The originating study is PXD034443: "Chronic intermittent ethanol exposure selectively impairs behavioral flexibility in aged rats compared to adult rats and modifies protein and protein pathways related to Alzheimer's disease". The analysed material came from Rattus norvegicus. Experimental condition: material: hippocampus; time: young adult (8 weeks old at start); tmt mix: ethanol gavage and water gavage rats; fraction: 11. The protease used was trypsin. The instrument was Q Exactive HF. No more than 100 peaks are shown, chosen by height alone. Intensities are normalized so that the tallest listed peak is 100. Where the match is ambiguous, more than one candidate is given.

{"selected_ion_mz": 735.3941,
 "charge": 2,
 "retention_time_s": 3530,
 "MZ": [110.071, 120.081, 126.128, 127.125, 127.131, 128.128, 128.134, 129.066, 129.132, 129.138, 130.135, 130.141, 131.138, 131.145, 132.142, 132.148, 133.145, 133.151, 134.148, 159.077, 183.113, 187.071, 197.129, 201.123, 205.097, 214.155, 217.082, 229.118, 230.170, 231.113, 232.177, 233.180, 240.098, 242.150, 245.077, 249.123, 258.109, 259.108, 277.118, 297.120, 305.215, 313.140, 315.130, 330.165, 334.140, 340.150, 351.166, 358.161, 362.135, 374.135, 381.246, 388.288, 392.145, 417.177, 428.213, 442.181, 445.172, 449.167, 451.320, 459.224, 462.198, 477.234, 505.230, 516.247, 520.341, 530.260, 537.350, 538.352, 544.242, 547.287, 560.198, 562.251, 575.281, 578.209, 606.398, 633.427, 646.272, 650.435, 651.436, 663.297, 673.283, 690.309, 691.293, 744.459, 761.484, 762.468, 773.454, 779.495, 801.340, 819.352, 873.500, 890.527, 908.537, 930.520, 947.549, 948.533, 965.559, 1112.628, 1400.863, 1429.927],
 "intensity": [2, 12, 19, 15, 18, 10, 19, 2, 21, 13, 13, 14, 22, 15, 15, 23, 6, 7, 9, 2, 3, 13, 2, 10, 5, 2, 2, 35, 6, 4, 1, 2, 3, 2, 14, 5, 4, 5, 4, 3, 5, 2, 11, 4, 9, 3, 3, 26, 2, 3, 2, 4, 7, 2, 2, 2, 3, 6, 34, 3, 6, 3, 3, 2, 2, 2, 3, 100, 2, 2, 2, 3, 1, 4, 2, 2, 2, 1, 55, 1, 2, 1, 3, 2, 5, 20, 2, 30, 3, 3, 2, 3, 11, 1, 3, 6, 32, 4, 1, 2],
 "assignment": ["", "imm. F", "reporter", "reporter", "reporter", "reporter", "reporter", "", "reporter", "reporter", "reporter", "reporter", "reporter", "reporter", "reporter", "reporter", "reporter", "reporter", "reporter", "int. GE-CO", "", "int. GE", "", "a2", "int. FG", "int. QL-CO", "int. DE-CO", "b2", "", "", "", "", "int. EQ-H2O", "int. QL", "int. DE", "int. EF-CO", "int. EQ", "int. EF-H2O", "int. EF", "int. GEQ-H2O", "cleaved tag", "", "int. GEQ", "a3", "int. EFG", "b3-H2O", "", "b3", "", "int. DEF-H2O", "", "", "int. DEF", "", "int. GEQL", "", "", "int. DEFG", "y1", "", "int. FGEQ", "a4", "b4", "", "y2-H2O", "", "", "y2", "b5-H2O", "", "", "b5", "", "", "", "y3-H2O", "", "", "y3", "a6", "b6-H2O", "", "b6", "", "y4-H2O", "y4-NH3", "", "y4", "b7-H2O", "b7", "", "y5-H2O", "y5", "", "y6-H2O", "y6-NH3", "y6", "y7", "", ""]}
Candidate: LDEFGEQLSK[+304.2071]
ID confidence: 99%
Share of listed intensity explained: 91%
Bond coverage: 8 of 9